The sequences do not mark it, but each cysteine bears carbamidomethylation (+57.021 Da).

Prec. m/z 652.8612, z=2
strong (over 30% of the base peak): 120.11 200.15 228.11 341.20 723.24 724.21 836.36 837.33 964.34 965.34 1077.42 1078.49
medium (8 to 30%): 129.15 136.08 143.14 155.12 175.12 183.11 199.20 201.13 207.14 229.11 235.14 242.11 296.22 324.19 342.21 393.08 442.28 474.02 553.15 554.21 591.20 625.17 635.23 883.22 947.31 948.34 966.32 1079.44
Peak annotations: 175.12 [y_1] | 393.08 [y_3] | 553.15 [y_4] | 723.24 [y_6] | 836.36 [y_7] | 964.34 [y_8] | 1077.42 [y_9] | 228.11 [b_2] | 341.20 [b_3] | 947.31 [y_8-NH3] | 324.19 [b_3-NH3] | 965.34 [b_9-H2O] | 200.15 [a_2] | 120.11 [imm(F)] | 966.32 [b_9-H2O isotope]
Peptide: NLIQLGLCAFR
Confidence: confident
Formula: C58H97N17O15S | Theoretical neutral mass: 1303.7071 Da | Intensity explained: 58% | Bond coverage: 7 of 10 | Order taken from the database: N1-L2, G6-L7, A9-F10

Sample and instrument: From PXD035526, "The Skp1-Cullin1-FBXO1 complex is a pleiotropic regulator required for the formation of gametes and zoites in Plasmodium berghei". Sample from Plasmodium berghei anka. Formaldehyde-fixed parasites lysed in RIPA, anti-HA magnetic bead immunoprecipitation, on-bead urea reduction/alkylation and trypsin digestion, C18 desalting; nanoLC-ESI-MS/MS DDA on Q Exactive Plus or Orbitrap Fusion Lumos, 90 min C18 gradient. Expect fragment mass errors of up to 0.5 m/z.